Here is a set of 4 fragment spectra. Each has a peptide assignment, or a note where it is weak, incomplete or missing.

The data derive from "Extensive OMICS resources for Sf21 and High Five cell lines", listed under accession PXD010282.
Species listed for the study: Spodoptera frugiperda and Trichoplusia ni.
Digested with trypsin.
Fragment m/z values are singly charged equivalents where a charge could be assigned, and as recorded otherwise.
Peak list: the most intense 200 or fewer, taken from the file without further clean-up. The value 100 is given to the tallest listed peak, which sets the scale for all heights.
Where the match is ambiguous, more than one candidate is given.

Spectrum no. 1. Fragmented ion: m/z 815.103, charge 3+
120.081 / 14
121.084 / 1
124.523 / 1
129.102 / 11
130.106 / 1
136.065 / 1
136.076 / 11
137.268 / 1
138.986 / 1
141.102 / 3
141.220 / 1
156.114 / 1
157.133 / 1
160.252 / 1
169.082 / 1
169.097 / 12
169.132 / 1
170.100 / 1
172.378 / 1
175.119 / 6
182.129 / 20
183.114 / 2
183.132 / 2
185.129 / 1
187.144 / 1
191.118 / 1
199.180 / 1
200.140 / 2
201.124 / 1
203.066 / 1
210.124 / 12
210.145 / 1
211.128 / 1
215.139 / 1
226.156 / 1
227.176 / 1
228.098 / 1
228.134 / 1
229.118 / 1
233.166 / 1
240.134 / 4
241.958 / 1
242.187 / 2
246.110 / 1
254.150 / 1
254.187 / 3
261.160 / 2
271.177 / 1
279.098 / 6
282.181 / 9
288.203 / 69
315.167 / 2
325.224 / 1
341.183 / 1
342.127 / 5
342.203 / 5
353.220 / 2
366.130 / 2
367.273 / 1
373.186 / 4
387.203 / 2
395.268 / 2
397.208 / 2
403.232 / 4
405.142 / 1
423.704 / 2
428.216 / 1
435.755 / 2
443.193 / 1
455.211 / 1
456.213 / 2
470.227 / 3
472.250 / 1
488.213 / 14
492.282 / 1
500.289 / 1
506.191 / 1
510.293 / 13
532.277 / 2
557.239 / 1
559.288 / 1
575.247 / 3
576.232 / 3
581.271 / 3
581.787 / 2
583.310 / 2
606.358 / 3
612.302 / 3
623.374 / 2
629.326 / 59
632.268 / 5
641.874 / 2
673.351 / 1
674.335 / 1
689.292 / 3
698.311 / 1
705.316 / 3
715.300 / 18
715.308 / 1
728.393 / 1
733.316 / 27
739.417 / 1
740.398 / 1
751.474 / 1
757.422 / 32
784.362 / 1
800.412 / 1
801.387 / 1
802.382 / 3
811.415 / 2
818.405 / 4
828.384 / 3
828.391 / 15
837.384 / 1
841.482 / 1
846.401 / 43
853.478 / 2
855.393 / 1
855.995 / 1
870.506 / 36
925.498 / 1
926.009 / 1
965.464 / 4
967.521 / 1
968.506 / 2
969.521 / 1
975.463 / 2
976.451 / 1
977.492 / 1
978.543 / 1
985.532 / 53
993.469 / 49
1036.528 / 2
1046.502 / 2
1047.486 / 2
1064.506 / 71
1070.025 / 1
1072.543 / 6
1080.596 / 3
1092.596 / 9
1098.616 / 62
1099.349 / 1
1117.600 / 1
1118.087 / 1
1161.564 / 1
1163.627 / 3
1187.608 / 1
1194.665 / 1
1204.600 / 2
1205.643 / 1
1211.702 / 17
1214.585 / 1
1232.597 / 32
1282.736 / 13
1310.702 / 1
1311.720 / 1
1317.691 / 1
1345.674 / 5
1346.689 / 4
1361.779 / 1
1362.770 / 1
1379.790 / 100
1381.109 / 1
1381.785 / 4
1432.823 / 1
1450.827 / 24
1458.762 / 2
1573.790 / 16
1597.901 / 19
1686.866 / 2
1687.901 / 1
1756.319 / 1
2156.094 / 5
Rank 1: QVYDSGT[-18.0106]IFAPAILDIKPEDLR
Match confidence: uncertain
Could also be: QVYD[-18.0106]SGTIFAPAILDIKPEDLR, outside chance; QVYDS[-18.0106]GTIFAPAILDIKPEDLR, outside chance
Positional isomers that this scan does not fully resolve.
Annotation (first sequence):
120.08	imm(F)
121.08	imm(F)+i
136.08	imm(Y)
141.10	int(AP-CO)
157.13	int(AI-CO)
169.10	int(AP)
170.10	int(AP)+i
175.12	y1
185.13	int(AI)
199.18	int(IL-CO)
200.14	a2
201.12	int(LD-CO)
203.07	int(DS)
210.12	b2-H2O
211.13	b2-H2O+i
226.16	int(KP)
227.18	int(IL)
228.10	int(SGT[-18.0106])
228.13	b2
229.12	int(LD)
233.17	int(IF-CO)
240.13	int(APA)
242.19	int(IK)
254.15	int(GT[-18.0106]I)
261.16	int(IF)
271.18	y2-NH3
279.10	int(YD)
282.18	int(PAI)
288.20	y2
315.17	y5(2+)
341.18	int(SGT[-18.0106]I)
342.13	int(PED)
342.20	int(ILD)
353.22	int(APAI)
366.13	int(YDS)
373.19	b3-H2O
387.20	int(FAPA)
395.27	int(PAIL)
403.23	y3
435.76	y7(2+)
455.21	int(PEDL)
470.23	int(KPED)
488.21	b4-H2O
510.29	int(PAILD)
532.28	y4
575.25	b5-H2O
576.23	b5-NH3
606.36	y10(2+)
612.30	y5-NH3
623.37	int(PAILDI)
629.33	y5
632.27	b6-H2O
641.87	y11(2+)
705.32	a7
715.30	b7-H2O
733.32	b7
739.42	y6-H2O
740.40	y6-NH3
757.42	y6
818.41	a8
828.39	b8-H2O
846.40	b8
853.48	y7-NH3
856.00	y15(2+)
870.51	y7
967.52	y8-H2O
968.51	y8-NH3
975.46	b9-H2O
976.45	b9-NH3
985.53	y8
993.47	b9
1046.50	b10-H2O
1047.49	b10-NH3
1064.51	b10
1098.62	y9
1161.56	b11
1194.67	y10-NH3
1204.60	a12
1211.70	y10
1214.59	b12-H2O
1232.60	b12
1282.74	y11
1317.69	a13
1345.67	b13
1346.69	b13+i
1361.78	y12-H2O
1362.77	y12-NH3
1379.79	y12
1432.82	y13-H2O
1450.83	y13
1458.76	b14
1573.79	b15
1597.90	y14
1686.87	b16
2156.09	b20

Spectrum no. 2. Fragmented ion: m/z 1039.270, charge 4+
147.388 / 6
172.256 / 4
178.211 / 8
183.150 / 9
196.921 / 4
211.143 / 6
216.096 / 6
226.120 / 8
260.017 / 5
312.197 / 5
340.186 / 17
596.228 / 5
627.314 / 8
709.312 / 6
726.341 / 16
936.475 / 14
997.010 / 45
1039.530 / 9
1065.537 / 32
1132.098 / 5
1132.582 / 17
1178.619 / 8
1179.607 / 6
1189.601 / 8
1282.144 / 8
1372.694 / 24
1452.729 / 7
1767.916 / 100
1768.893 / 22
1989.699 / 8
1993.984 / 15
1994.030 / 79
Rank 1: LPTNDNAPITNTPIEANN[+0.9840]GNVPQPANIGHISANFIQTER
Match confidence: uncertain
Could also be: LPTNDNAPITNTPIEANNGN[+0.9840]VPQPANIGHISANFIQTER, outside chance; LPTNDNAPITNTPIEANNGNVPQPANIGHISANFIQTER via the M+1 peak, outside chance
Annotation (first sequence):
183.15	a2
211.14	b2
216.10	int(TN)
226.12	int(PQ)
312.20	b3
340.19	int(PIE)
709.31	b7-NH3
726.34	b7
936.48	b9
997.01	y18(2+)
1065.54	y9
1132.10	y21(2+)
1178.62	y10
1189.60	y22(2+)
1282.14	y24(2+)
1372.69	y12
1767.92	y16

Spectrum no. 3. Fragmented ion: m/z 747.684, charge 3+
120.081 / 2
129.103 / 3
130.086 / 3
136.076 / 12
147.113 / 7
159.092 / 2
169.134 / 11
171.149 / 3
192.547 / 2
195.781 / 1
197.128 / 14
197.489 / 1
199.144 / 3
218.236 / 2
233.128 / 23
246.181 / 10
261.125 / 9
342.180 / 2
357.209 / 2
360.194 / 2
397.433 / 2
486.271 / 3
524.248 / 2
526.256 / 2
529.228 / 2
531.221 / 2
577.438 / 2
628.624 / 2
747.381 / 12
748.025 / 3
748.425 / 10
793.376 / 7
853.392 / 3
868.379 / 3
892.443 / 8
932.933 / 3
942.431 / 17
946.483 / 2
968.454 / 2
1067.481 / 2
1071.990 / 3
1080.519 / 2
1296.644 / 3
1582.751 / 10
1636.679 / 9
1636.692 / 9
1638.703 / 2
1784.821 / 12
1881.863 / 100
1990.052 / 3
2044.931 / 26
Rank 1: VPYPSDTQSAQVDAQWAEVK, carrying a sodium ion in place of a proton (+21.982 Da) at an undetermined site
Match confidence: uncertain
Annotation:
129.10	y1-H2O
130.09	y1-NH3
136.08	imm(Y)
147.11	y1
159.09	imm(W)
169.13	a2
197.13	b2
233.13	int(PY-CO)
246.18	y2
261.13	int(PY)
342.18	b3-H2O
357.21	y3-H2O
360.19	b3
529.23	int(PSDTQ)
932.93	y17-NH3(2+)
968.45	y8
1582.75	y14
1784.82	y16
1881.86	y17
2044.93	y18

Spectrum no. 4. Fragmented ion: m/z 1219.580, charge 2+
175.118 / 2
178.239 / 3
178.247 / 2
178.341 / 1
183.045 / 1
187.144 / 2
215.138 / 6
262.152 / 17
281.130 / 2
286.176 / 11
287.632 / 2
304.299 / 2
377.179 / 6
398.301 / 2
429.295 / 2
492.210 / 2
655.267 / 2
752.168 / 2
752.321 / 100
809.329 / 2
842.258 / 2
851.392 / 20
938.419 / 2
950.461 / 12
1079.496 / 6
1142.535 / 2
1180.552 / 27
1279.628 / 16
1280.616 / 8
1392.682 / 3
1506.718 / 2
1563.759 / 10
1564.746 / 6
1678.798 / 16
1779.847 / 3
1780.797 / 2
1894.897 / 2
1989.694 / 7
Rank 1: TIAMQNTN[+0.9840]GNIVTEVVPYDDSR
Match confidence: probable
Annotation:
175.12	y1
187.14	a2
215.14	b2
262.15	y2
286.18	b3
377.18	y3
492.21	y4
655.27	y5
752.32	y6
851.39	y7
950.46	y8
1079.50	y9
1142.54	b11-NH3
1180.55	y10
1279.63	y11
1392.68	y12
1506.72	y13
1563.76	y14
1678.80	y15
1779.85	y16